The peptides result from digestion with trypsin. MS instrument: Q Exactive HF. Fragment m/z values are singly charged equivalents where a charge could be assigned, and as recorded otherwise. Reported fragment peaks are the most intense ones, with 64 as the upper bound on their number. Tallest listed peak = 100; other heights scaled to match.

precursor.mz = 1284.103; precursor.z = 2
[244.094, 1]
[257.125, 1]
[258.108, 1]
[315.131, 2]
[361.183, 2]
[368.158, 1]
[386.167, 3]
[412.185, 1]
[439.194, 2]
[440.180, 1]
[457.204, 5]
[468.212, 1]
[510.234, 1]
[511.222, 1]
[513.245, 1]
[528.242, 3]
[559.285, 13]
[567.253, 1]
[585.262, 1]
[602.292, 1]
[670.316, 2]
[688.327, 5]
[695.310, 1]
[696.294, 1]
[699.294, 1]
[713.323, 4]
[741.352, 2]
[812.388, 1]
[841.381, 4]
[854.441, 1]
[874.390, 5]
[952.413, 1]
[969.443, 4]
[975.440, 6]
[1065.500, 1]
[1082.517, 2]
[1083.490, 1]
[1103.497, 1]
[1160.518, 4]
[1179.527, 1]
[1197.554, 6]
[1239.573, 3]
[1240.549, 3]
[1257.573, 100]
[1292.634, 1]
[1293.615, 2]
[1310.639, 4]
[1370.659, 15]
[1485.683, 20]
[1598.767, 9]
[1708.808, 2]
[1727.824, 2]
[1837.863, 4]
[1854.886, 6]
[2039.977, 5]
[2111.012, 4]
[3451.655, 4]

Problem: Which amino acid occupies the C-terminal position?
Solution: Arginine, i.e. R.

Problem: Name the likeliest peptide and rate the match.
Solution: AADQAAGQQQIDIPGQTGEEPTGER, firm

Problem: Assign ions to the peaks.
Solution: int DQ at 244.094; int QQ at 257.125; b3 at 258.108; int ADQ at 315.131; y3 at 361.183; b4-H2O at 368.158; b4 at 386.167; b5-H2O at 439.194; b5-NH3 at 440.180; b5 at 457.204; b6-H2O at 510.234; b6 at 528.242; y5 at 559.285; b7-H2O at 567.253; b7 at 585.262; y6-H2O at 670.316; y6 at 688.327; b8-H2O at 695.310; b8-NH3 at 696.294; b8 at 713.323; b9 at 841.381; y8 at 874.390; b10-NH3 at 952.413; b10 at 969.443; y9 at 975.440; b11-NH3 at 1065.500; b11 at 1082.517; y10 at 1103.497; y11 at 1160.518; b12 at 1197.554; y12-H2O at 1239.573; y12-NH3 at 1240.549; y12 at 1257.573; b13-H2O at 1292.634; b13-NH3 at 1293.615; b13 at 1310.639; y13 at 1370.659; y14 at 1485.683; y15 at 1598.767; y16-H2O at 1708.808; y17-NH3 at 1837.863; y17 at 1854.886; y19 at 2039.977; y20 at 2111.012

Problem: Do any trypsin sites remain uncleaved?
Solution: It has none.

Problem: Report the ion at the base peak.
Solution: Ion: y12. m/z: 1257.573. Corresponds to the last 12 residues (PGQTGEEPTGER), charge 1+.

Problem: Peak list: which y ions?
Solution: y3, y5, y6, y8, y9, y10, y11, y12, y13, y14, y15, y17, y19 and y20.